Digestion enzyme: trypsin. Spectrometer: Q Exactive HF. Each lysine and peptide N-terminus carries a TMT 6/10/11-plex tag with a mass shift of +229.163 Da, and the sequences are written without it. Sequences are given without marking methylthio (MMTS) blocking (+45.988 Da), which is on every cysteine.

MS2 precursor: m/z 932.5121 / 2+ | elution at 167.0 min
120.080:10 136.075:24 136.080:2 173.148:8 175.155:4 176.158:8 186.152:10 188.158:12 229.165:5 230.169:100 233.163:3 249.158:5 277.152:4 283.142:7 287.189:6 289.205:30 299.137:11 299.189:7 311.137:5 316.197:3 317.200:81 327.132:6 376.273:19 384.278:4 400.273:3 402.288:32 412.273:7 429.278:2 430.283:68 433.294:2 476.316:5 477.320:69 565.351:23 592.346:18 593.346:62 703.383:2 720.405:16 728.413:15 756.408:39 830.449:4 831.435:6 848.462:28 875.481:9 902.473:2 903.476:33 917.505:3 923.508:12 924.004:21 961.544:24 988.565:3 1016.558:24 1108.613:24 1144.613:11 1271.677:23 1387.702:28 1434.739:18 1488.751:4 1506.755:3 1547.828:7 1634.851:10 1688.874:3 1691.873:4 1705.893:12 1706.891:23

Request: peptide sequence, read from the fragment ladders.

Precursor m/z 932.5121 at 2+ works out to 1863.010 Da neutral mass.

Series: y; read from: C-terminus; start: water plus a proton (19.018):
y1 376.273: +357.255 = K(+229.16)
y2 477.320: +101.047 = T
y3 592.346: +115.026 = D
y4 720.405: +128.059 = Q
y5 848.462: +128.057 = Q
y6 961.544: +113.082 = L/I
y7 1108.613: +147.069 = F
y8 1271.677: +163.064 = Y
y9 1434.739: +163.062 = Y
y10 1547.828: +113.089 = L/I
How far from the last y ion to MH+? 316.19 = S with the terminal +229.16

b-ion series, N-terminus onward, starting at 1.007 (a proton):
b1 317.200: +316.193 = S with the terminal +229.16
b2 430.283: +113.083 = L/I
b3 593.346: +163.063 = Y
b4 756.408: +163.062 = Y
b5 903.476: +147.068 = F
b6 1016.558: +113.082 = L/I
b7 1144.613: +128.055 = Q
b9 1387.702: +243.089 = a gap, perhaps D + Q, or E + N, or G + W
b10 1488.751: +101.049 = T
From the last b ion up to MH+ less water: 357.26 = K(+229.16)

Match = SLYYFIQQDTK, mass (calc.) = 1863.018 Da. The mass differences alone cannot distinguish L from I.

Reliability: 99%
Peak identities: y1+ 376.273, y2+ 477.320, y3+ 592.346, y4+ 720.405, y5+ 848.462, y6+ 961.544, y7+ 1108.613, y8+ 1271.677, y9+ 1434.739, y10+ 1547.828, b1+ 317.200, b2+ 430.283, b3+ 593.346, b4+ 756.408, b5+ 903.476, b6+ 1016.558, b7+ 1144.613, b9+ 1387.702, b10+ 1488.751, y4-NH3+ 703.383, y5-H2O+ 830.449, y5-NH3+ 831.435, b2-H2O+ 412.273, a1+ 289.205, a2+ 402.288, a3+ 565.351, a4+ 728.413, a5+ 875.481, a6+ 988.565, precursor-H2O++ 923.508, precursor-NH3++ 924.004, int LY-CO 249.158, int LY 277.152, int YF-CO 283.142, int YY-CO 299.137, int YF 311.137, int YY 327.132, Imm-F 120.080, Imm-Y 136.075, intact tag 230.169